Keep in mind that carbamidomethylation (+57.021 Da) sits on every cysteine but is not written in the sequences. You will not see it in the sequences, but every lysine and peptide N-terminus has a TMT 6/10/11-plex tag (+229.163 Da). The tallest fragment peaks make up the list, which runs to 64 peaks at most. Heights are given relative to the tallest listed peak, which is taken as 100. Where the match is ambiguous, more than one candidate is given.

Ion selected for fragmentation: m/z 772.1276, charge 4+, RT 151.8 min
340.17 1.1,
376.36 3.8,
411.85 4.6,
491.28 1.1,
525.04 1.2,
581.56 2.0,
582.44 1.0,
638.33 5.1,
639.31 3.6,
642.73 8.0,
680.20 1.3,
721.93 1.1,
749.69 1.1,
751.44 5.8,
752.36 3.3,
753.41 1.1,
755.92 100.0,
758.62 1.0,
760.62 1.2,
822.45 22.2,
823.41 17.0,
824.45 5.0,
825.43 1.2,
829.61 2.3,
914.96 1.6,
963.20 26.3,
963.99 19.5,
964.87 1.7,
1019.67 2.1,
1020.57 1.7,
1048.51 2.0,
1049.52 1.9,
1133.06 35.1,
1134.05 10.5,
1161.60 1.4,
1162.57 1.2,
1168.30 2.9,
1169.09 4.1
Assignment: FNFLAPELPAVSEFSTSETM(+15.99)GHSADR [90%]
Modifications: oxidation on M20
Monoisotopic mass: 3084.4702 Da
Explained intensity: 30%
Bond coverage: 7 of 25
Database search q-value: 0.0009
From protein: Trifunctional enzyme subunit beta, mitochondrial (HADHB, P55084)
Position in protein: 204-229
Protein's organism: Homo sapiens
Residues the ladder does not order: F1-N2, P6-E7, P9-V11, S12-R26
Fragment ions:
340.17 1.1 [?],
376.36 3.8 [b4 2+],
411.85 4.6 [b5 2+],
491.28 1.1 [b2],
525.04 1.2 [?],
581.56 2.0 [?],
582.44 1.0 [?],
638.33 5.1 [b3],
639.31 3.6 [?],
642.73 8.0 [y18 3+],
680.20 1.3 [?],
721.93 1.1 [?],
749.69 1.1 [?],
751.44 5.8 [b4],
752.36 3.3 [b4 isotope],
753.41 1.1 [?],
755.92 100.0 [?],
758.62 1.0 [?],
760.62 1.2 [?],
822.45 22.2 [b5],
823.41 17.0 [?],
824.45 5.0 [?],
825.43 1.2 [?],
829.61 2.3 [y15 2+],
914.96 1.6 [?],
963.20 26.3 [y18 2+],
963.99 19.5 [?],
964.87 1.7 [?],
1019.67 2.1 [y19 2+],
1020.57 1.7 [?],
1048.51 2.0 [b7],
1049.52 1.9 [?],
1133.06 35.1 [?],
1134.05 10.5 [?],
1161.60 1.4 [b8],
1162.57 1.2 [b8 isotope],
1168.30 2.9 [y22 2+],
1169.09 4.1 [?]

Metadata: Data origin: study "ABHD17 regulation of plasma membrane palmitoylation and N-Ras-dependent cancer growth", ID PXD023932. Derived from Homo sapiens. Sample details: strain: OCI-AML3; material: cells. The peptides come from proteins digested with trypsin. Fragmentation: CID. Expect fragment mass errors of up to 0.5 m/z.